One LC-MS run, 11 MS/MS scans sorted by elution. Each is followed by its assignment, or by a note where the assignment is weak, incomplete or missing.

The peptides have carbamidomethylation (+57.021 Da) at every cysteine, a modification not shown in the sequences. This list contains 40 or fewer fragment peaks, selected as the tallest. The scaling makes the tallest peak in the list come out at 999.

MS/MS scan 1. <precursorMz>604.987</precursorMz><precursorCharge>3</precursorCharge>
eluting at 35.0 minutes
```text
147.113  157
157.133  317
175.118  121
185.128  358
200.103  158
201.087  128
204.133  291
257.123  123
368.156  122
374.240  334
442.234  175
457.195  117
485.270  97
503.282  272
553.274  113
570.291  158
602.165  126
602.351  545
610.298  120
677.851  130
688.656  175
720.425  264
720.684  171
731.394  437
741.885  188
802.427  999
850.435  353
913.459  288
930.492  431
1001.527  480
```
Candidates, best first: {"IAEQQK[+114.0429]AQAEVEGLGK": "99%"}
Mods: a diglycine remnant of ubiquitin on K6
From protein: Plectin (Plec, Q9QXS1)
Organism: Mus musculus
Fragment annotation: 147.113: y1 +K, 204.133: y2 +G, 374.240: y4 +GL, 503.282: y5 +E, 602.351: y6 +V, 731.394: y7 +E, 802.427: y8 +A, 930.492: y9 +Q, 1001.527: y10 +A, 850.435: y15++, 185.128: b2 +IA, 442.234: b4 +EQ, 570.291: b5 +Q, 485.270: y5-H2O, 913.459: y9-NH3, 677.851: y12-NH3++, 741.885: y13-NH3++, 157.133: a2, 200.103: internal AQ, 201.087: internal AE, 257.123: internal QQ

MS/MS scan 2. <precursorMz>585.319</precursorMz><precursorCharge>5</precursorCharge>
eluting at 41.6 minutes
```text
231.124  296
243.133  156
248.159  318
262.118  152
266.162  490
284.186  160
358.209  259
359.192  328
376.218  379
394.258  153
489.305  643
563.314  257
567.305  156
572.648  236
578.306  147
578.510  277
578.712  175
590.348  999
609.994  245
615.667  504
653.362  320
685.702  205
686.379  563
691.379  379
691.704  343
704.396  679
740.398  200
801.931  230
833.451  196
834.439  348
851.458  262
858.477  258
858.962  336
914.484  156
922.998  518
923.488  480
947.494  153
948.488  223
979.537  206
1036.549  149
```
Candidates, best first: {"KHKPPKVQEK[+114.0429]CQLEINFNTLQTK": "60%", "KHKPPK[+114.0429]VQEKCQLEINFNTLQTK": "35%"}
Same sequence; the site is what is uncertain.
From protein: Alpha-actinin-2 (Actn2, Q9JI91)
Organism: Mus musculus
Fragment annotation, taking the likeliest candidate: 248.159: y2 +TK, 376.218: y3 +Q, 489.305: y4 +L, 590.348: y5 +T, 704.396: y6 +N, 851.458: y7 +F, 266.162: b2 +KH, 394.258: b3 +K, 358.209: b9+++, 801.931: b12++ +K[+114.0429]CQ, 858.477: b13++ +L, 572.648: b13+++, 922.998: b14++ +E, 615.667: b14+++, 979.537: b15++ +I, 653.362: b15+++, 1036.549: b16++ +N, 691.379: b16+++, 740.398: b17+++ +F, 359.192: y3-NH3, 686.379: y6-H2O, 833.451: y7-H2O, 834.439: y7-NH3, 947.494: y8-H2O, 948.488: y8-NH3, 914.484: b14-NH3++, 243.133: internal LE, 262.118: internal NF

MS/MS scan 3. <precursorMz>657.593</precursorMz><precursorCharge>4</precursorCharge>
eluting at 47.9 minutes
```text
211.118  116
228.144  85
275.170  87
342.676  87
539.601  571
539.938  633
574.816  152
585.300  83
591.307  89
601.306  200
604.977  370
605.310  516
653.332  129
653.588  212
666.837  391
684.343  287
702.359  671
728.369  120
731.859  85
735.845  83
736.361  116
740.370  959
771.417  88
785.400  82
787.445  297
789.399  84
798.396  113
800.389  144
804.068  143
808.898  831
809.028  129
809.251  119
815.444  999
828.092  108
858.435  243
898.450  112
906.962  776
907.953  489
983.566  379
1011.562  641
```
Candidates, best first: {"ARPEFTLPVHFYGRVEHTSQGAK": "99%"}
Mods: none
Fragment annotation: 275.170: y3 +GAK, 591.307: y6 +TSQ, 728.369: y7 +H, 585.300: y11++, 666.837: y12++ +Y, 740.370: y13++ +F, 808.898: y14++ +H, 539.601: y14+++, 858.435: y15++ +V, 906.962: y16++ +P, 604.977: y16+++, 228.144: b2 +AR, 601.306: b5 +PEF, 702.359: b6 +T, 815.444: b7 +L, 1011.562: b9 +PV, 574.816: b10++ +H, 804.068: b21+++, 731.859: y13-NH3++, 800.389: y14-NH3++, 898.450: y16-NH3++, 211.118: b2-NH3, 684.343: b6-H2O, 342.676: b6-H2O++, 787.445: a7, 983.566: a9, 653.332: precursor-NH3++++, 539.938: y14+++ isotope, 605.310: y16+++ isotope, 653.588: precursor-NH3++++ isotope

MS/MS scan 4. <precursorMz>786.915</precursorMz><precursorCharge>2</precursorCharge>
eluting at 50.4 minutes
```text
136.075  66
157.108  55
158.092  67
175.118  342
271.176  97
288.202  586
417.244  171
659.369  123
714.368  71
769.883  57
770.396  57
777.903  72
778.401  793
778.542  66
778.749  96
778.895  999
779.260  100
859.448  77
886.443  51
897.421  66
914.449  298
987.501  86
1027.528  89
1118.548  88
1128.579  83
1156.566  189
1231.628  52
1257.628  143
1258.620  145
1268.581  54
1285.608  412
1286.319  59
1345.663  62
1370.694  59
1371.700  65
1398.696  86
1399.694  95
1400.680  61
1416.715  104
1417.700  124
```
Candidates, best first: {"RANLMQAEIEELR": "99%"}
Mods: none
From protein: Myosin-4 (Myh4, Q5SX39)
Organism: Mus musculus
Fragment annotation: 175.118: y1 +R, 288.202: y2 +L, 417.244: y3 +E, 659.369: y5 +IE, 859.448: y7 +AE, 987.501: y8 +Q, 1118.548: y9 +M, 1231.628: y10 +L, 1345.663: y11 +N, 1416.715: y12 +A, 714.368: b6, 914.449: b8 +AE, 1027.528: b9 +I, 1156.566: b10 +E, 1285.608: b11 +E, 1398.696: b12 +L, 157.108: y1-H2O, 158.092: y1-NH3, 271.176: y2-NH3, 770.396: y6-H2O, 1399.694: y12-NH3, 897.421: b8-NH3, 1268.581: b11-NH3, 1128.579: a10, 1370.694: a12, 777.903: precursor-H2O++, 778.401: precursor-NH3++, 1371.700: a12 isotope

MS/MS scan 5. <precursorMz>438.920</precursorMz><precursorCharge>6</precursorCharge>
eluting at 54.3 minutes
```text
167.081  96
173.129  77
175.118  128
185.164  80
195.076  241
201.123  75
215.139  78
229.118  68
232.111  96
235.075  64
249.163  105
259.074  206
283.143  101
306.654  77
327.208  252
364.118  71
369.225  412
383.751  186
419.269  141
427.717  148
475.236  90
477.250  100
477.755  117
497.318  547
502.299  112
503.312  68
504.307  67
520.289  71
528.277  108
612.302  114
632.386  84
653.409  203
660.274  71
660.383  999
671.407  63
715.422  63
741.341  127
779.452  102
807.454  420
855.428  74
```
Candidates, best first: {"EM[+15.9949]VELPLRHPALFK[+114.0429]AIGVKPPR": "90%"}
Mods: oxidation on M2 and a diglycine remnant of ubiquitin on K14
From protein: Transitional endoplasmic reticulum ATPase (Vcp, Q01853)
Organism: Mus musculus
Fragment annotation: 175.118: y1 +R, 369.225: y3 +PP, 497.318: y4 +K, 249.163: y4++, 653.409: y6 +GV, 327.208: y6++, 383.751: y7++ +I, 419.269: y8++ +A, 503.312: y13+++, 259.074: b2-H2O, 504.307: internal PLRH

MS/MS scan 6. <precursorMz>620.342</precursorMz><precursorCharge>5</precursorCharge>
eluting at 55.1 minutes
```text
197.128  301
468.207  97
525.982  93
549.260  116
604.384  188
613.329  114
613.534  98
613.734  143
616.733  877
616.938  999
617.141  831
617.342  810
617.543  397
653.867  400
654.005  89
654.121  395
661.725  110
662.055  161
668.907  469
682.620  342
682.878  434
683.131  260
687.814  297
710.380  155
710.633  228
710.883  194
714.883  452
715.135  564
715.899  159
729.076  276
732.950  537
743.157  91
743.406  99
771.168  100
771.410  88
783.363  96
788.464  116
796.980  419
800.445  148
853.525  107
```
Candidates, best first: {"QLEDGRTLSDYNIQKESTLHLVLRLR": "90%"}
Mods: none
Fragment annotation: 604.384: y10++, 668.907: y11++ +E, 732.950: y12++ +K, 796.980: y13++ +Q, 853.525: y14++ +I, 661.725: y16+++ +YN, 729.076: y18+++ +SD, 800.445: y20+++ +TL, 788.464: y13-NH3++, 468.207: b4-H2O, 783.363: b7-NH3, 549.260: b10-H2O++, 687.814: b12-H2O++, 616.733: precursor-H2O^5, 616.938: precursor-NH3^5, 617.141: precursor-NH3^5 isotope, 617.342: precursor-NH3^5 2nd isotope, 617.543: precursor-NH3^5 3rd isotope, 662.055: y16+++ isotope

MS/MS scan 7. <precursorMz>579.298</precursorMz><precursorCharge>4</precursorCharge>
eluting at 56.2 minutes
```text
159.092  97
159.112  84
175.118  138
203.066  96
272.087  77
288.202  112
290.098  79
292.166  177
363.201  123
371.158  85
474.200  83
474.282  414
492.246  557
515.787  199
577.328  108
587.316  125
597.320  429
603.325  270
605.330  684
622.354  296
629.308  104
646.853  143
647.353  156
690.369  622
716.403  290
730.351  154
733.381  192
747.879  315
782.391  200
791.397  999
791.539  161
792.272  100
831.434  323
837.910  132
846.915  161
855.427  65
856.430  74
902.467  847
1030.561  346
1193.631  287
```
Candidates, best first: {"KAYELQSDSVYKADLEWLR": "99%"}
Mods: none
From protein: Nebulin (Neb, A0A571BF58)
Organism: Mus musculus
Fragment annotation: 175.118: y1 +R, 288.202: y2 +L, 474.282: y3 +W, 603.325: y4 +E, 716.403: y5 +L, 831.434: y6 +D, 902.467: y7 +A, 1030.561: y8 +K, 515.787: y8++, 1193.631: y9 +Y, 597.320: y9++, 646.853: y10++ +V, 690.369: y11++ +S, 747.879: y12++ +D, 791.397: y13++ +S, 855.427: y14++ +Q, 363.201: b3 +KAY, 492.246: b4 +E, 605.330: b5 +L, 733.381: b6 +Q, 856.430: b15++, 782.391: y13-H2O++, 846.915: y14-NH3++, 587.316: b5-H2O, 203.066: internal SD, 272.087: internal SDS-H2O, 290.098: internal SDS, 292.166: internal YK, 159.092: imm(W), 647.353: y10++ isotope

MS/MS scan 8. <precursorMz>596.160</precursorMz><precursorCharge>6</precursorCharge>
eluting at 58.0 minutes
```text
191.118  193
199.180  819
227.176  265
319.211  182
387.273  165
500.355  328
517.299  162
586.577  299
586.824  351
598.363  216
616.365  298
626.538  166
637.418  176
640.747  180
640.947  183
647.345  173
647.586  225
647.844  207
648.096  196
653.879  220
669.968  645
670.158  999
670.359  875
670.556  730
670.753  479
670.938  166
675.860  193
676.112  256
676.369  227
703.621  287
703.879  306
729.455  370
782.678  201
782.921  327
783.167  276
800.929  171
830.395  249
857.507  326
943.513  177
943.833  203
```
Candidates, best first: {"LIFAGK[+114.0429]QLEDGRTLSDYNIQKESTLHLVLR": "60%"}
Fragment annotation: 387.273: y3 +VLR, 500.355: y4 +L, 637.418: y5 +H, 319.211: y5++, 598.363: y10++, 943.513: y24+++, 227.176: b2 +LI, 653.879: y11-NH3++, 199.180: a2

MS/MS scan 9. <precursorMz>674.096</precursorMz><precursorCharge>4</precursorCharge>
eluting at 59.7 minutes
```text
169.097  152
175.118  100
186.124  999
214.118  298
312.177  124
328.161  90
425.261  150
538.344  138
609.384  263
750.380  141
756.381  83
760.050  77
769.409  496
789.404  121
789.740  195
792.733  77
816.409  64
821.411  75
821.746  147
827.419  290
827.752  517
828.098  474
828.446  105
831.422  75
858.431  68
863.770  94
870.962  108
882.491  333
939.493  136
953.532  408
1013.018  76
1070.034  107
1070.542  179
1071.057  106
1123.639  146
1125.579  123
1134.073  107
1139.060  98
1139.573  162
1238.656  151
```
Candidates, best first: {"NVNVQNFHTSWKDGLALCALIHR": "99%"}
Mods: only the fixed ones
From protein: Alpha-actinin-3 (Actn3, O88990)
Organism: Mus musculus
Fragment annotation: 175.118: y1 +R, 312.177: y2 +H, 425.261: y3 +I, 538.344: y4 +L, 609.384: y5 +A, 769.409: y6 +C, 882.491: y7 +L, 953.532: y8 +A, 1123.639: y10 +GL, 1238.656: y11 +D, 870.962: y15++, 939.493: y16++ +H, 1013.018: y17++ +F, 1070.034: y18++ +N, 1134.073: y19++ +Q, 756.381: y19+++, 789.404: y20+++ +V, 827.419: y21+++ +N, 214.118: b2 +NV, 328.161: b3 +N, 816.409: b7, 1125.579: y19-NH3++, 186.124: a2, 789.740: y20+++ isotope, 827.752: y21+++ isotope, 1070.542: y18++ isotope

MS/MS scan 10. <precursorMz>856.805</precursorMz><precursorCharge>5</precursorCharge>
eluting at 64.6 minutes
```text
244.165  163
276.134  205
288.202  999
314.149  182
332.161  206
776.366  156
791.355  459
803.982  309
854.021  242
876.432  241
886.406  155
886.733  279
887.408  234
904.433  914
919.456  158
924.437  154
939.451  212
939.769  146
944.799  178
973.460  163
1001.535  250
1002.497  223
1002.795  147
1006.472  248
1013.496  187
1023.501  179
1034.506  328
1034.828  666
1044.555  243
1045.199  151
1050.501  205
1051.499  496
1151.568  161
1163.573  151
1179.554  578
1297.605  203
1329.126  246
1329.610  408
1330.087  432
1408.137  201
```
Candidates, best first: {"FRCPETLFQPSFIGM[+15.9949]ESAGIHETTYNSIMKCDIDIR": "85%"}
Mods: oxidation on M15
Fragment annotation: 288.202: y2 +IR, 919.456: y7, 1050.501: y8 +M, 1163.573: y9 +I, 1329.126: y23++, 886.406: y23+++, 791.355: b6, 904.433: b7 +L, 1051.499: b8 +F, 1179.554: b9 +Q, 887.408: b7-NH3, 876.432: a7, 1023.501: a8, 1151.568: a9, 276.134: internal FQ, 314.149: internal PSF-H2O, 332.161: internal PSF, 886.733: y23+++ isotope

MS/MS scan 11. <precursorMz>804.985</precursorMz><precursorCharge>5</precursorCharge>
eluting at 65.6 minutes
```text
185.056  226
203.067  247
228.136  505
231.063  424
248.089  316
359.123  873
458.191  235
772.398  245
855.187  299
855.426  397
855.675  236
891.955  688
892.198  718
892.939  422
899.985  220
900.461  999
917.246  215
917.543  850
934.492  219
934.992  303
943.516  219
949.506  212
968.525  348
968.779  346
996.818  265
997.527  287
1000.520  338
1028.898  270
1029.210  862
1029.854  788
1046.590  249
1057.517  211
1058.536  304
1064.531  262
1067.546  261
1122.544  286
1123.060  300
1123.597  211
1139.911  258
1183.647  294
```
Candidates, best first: {"DDQVFSMNPPKYDKIEDMAMMTHLHEPAVLYNLK": "60%"}
Fragment annotation: 917.543: y8, 1046.590: y9 +E, 1183.647: y10 +H, 934.492: y16++, 1057.517: y18++ +DM, 231.063: b2 +DD, 359.123: b3 +Q, 458.191: b4 +V, 203.067: a2, 934.992: y16++ isotope

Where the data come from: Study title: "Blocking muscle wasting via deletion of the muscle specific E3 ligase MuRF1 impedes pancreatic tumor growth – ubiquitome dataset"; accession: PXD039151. Species sampled: Mus musculus. Conditions of this sample: material: tibialis anterior muscle (pooled); extract: diGly (K-ε-GG) ubiquitin remnant peptide enrichment. Proteins were proteolysed with trypsin. The peptide ions were fragmented by HCD; the mass spectrometer was Orbitrap Fusion Lumos.